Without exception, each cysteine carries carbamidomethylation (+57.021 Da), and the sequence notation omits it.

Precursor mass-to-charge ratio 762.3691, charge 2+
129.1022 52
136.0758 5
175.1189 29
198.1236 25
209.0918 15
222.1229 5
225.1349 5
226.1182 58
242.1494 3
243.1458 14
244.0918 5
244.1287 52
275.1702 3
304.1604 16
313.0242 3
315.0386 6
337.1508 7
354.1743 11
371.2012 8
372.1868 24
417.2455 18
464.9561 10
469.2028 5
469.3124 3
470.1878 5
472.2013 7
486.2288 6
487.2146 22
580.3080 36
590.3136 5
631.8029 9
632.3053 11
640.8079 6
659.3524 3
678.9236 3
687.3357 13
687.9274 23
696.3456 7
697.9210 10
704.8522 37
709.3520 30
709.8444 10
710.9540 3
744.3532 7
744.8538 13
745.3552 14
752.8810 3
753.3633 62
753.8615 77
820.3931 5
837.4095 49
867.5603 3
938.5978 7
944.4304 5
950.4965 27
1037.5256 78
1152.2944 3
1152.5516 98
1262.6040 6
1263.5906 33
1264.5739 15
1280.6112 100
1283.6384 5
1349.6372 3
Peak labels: 175.1189 = y(1); 304.1604 = y(2); 417.2455 = y(3); 580.3080 = y(4); 709.3520 = y(5); 837.4095 = y(6); 950.4965 = y(7); 1037.5256 = y(8); 1152.5516 = y(9); 1280.6112 = y(10); 640.8079 = y(10)++; 704.8522 = y(11)++; 244.1287 = b(2); 372.1868 = b(3); 487.2146 = b(4); 687.3357 = b(6); 944.4304 = b(8); 1262.6040 = y(10)-H2O; 1263.5906 = y(10)-NH3; 631.8029 = y(10)-H2O++; 696.3456 = y(11)-NH3++; 226.1182 = b(2)-H2O; 354.1743 = b(3)-H2O; 469.2028 = b(4)-H2O; 470.1878 = b(4)-NH3; 753.3633 = parent-H2O++; 753.8615 = parent-NH3++; 242.1494 = internal LQ; 244.0918 = internal QD; 136.0758 = Y immonium; 632.3053 = y(10)-H2O++ 13C
Best hit: N[Deamidated]KQDSLQEYLER - very high
Modified residues: deamidation on N1 | Intensity explained: 75% | Source protein: Thioredoxin domain-containing protein 3 (NME8, Q8N427) | Measured neutral mass: 1522.724 Da | Order not fixed by the main ion series: none

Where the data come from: The sample originates from Homo sapiens. Protein digestion was performed with trypsin. Acquired with HCD fragmentation.